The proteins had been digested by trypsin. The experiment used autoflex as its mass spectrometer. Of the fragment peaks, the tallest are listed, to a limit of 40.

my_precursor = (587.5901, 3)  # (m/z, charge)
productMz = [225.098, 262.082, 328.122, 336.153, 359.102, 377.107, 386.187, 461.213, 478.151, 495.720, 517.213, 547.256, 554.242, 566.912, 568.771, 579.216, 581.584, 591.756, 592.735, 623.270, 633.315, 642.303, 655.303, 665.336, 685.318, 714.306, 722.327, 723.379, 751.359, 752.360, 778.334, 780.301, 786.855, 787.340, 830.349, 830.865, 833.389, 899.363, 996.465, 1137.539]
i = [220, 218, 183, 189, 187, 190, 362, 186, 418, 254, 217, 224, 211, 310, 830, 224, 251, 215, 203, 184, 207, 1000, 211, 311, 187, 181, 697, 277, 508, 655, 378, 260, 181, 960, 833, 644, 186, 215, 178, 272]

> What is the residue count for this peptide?
It has 15 residues.

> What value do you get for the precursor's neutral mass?
With 1.00728 as the proton mass, (m/z − 1.00728) × 3 = 1759.748 Da.

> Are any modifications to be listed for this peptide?
Yes. Modification(s): carbamidomethylation on C4 and carbamidomethylation on C7.

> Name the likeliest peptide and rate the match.
#1 TSEC(cam)FPC(cam)KPGTYADK (confidence 99%)

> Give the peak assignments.
336.153  int TYA
386.187  int PC(cam)K
478.151  b4
554.242  b9++
568.771  y10++
581.584  precursor-H2O+++
633.315  y11-H2O++
642.303  y11++
722.327  y12++
751.359  y7
778.334  y13-NH3++
786.855  y13++
830.349  y14++

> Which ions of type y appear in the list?
y7, y10, y11, y12, y13 and y14.